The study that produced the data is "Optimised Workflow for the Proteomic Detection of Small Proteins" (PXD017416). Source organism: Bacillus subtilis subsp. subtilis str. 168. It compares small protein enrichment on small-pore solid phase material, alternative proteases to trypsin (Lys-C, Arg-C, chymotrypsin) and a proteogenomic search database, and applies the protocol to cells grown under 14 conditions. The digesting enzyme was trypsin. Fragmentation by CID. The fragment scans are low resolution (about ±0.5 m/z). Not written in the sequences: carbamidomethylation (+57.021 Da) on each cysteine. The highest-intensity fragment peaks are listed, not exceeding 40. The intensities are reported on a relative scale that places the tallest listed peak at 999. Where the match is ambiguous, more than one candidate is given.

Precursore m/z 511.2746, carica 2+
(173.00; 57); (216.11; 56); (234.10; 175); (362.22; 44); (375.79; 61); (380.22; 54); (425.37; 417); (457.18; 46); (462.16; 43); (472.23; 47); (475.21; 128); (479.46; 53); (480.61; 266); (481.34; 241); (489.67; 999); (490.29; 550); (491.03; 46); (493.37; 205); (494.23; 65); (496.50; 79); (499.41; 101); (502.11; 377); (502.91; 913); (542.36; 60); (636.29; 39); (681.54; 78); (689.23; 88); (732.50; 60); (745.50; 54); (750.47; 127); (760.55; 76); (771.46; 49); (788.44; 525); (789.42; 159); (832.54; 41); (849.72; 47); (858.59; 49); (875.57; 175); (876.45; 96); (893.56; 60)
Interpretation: (carb)-EVNRFVSK, good
Modified residues: carbamylation on the N-terminus
Monoisotopic mass: 1020.5352 Da
Intensity explained: 45%
Bonds covered: 7 of 7
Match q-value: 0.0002
Protein: Thioredoxin-like protein YtpP (ytpP, O34357)
Measured neutral mass: 1020.535 Da
Residues whose order the peaks leave open: none
Fragment annotation: 234.10 (y2); 480.61 (y4); 636.29 (y5); 750.47 (y6); 375.79 (y6++); 849.72 (y7); 425.37 (y7++); 173.00 (b1); 542.36 (b4); 689.23 (b5); 788.44 (b6); 875.57 (b7); 216.11 (y2-H2O); 462.16 (y4-H2O); 732.50 (y6-H2O); 832.54 (y7-NH3); 771.46 (b6-NH3); 858.59 (b7-NH3); 760.55 (a6); 502.11 (p-H2O++); 789.42 (b6 iso1); 876.45 (b7 iso1)